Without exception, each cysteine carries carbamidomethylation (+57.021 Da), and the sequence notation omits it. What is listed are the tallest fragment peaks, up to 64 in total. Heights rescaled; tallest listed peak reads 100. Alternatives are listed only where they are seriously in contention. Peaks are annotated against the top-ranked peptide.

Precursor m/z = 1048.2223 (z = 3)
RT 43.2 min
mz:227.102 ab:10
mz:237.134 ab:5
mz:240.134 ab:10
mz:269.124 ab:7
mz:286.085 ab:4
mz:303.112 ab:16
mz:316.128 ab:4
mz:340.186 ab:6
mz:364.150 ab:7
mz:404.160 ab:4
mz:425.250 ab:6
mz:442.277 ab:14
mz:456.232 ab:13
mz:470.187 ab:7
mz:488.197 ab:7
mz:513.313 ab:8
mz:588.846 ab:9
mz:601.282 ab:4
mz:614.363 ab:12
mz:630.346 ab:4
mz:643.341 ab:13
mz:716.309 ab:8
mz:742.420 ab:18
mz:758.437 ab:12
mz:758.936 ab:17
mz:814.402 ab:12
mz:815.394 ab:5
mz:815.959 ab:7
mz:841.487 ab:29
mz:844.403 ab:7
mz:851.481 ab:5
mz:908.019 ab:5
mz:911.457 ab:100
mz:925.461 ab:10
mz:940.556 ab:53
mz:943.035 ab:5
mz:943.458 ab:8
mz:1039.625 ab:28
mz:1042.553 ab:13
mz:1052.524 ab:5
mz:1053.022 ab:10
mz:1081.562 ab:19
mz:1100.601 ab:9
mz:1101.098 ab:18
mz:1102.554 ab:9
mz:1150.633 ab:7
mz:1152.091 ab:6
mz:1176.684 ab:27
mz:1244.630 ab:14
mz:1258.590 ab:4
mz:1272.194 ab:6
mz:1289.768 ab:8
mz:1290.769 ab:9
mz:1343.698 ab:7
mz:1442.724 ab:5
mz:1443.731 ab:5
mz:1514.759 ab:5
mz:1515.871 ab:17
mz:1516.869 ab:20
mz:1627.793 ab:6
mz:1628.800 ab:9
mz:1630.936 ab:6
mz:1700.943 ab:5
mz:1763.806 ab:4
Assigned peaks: internal PE 227.10, internal HV 237.13, b(2)-H2O 240.13, internal WE 316.13, internal PEL 340.19, y(4)-NH3 425.25, y(4) 442.28, b(4)-H2O 470.19, b(4) 488.20, y(5) 513.31, y(11)^2+ 588.85, b(5) 601.28, y(6) 614.36, b(6) 716.31, y(7) 742.42, y(14)^2+ 758.44, y(14)^2+ isotope 758.94, b(14)^2+ 814.40, y(8) 841.49, b(7) 844.40, b(8)-H2O 925.46, y(9) 940.56, y(18)^2+ 943.04, y(10) 1039.63, precursor-NH3^3+ 1042.55, b(18)^2+ 1052.52, b(18)^2+ isotope 1053.02, y(20)^2+ 1100.60, y(20)^2+ isotope 1101.10, y(11) 1176.68, b(10) 1258.59, y(12) 1289.77, y(12) isotope 1290.77, b(12) 1442.72, b(12) isotope 1443.73, y(14) 1515.87, y(14) isotope 1516.87, b(14) 1627.79, b(14) isotope 1628.80, y(16) 1700.94
Top candidate: EKDDIDKVWEALANPELHVVVQTAPAVR - secure
Modifications: none
Calculated monoisotopic mass: 3141.6459 Da
Precursor error: -0.3 ppm
Cleavages seen: 17 of 27
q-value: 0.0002
Source protein: Hydrogenase, Fe-only (Cthe_0342, A3DCA1)
Protein positions: 208-235
Species: Acetivibrio thermocellus
Measured neutral mass: 3141.645 Da

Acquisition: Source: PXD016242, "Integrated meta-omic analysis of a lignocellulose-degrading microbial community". Conditions of this sample: organism: SEM1b microbial consortium (Ruminiclostridium thermocellum, Coprothermobacter proteolyticus, Methanothermobacter thermautotrophicus and others); material: cells from culture; medium: spruce cellulose medium; time: 13 h. The sample was digested using trypsin. The instrument in this experiment was Q Exactive; ions were fragmented by HCD.